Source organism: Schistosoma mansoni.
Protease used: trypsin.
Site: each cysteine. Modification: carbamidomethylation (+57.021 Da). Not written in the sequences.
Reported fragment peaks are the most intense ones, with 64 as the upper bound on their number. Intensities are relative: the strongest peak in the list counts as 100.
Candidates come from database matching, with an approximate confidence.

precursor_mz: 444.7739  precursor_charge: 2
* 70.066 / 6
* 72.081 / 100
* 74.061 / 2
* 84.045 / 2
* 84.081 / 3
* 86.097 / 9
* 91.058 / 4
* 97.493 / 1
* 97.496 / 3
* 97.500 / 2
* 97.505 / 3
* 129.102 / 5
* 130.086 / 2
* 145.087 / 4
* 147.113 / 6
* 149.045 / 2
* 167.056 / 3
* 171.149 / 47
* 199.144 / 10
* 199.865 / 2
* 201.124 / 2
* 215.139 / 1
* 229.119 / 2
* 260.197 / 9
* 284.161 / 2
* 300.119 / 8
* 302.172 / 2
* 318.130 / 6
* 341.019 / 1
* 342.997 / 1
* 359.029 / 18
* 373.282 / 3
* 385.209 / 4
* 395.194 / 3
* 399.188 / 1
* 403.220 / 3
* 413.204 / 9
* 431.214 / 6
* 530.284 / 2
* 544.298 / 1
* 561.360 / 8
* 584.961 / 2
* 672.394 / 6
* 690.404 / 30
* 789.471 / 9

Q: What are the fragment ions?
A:
* 72.081 = V immonium
* 74.061 = T immonium
* 84.045 = E-H2O immonium
* 84.081 = K-NH3 immonium
* 86.097 = L/I immonium
* 129.102 = y1-H2O
* 130.086 = y1-NH3
* 147.113 = y1
* 171.149 = a2
* 199.144 = b2
* 201.124 = internal-VE-CO
* 215.139 = internal-TI
* 229.119 = internal-VE
* 260.197 = y2
* 284.161 = internal-STI-H2O
* 300.119 = internal-EST-H2O
* 302.172 = internal-STI
* 318.130 = internal-EST
* 373.282 = y3
* 431.214 = internal-ESTI
* 561.360 = y5
* 672.394 = y6-H2O
* 690.404 = y6
* 789.471 = y7

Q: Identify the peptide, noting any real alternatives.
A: VVESTIIK
Probability: 0.99

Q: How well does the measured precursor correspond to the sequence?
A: Calculated m/z 444.7737 implies an error of +0.5 ppm.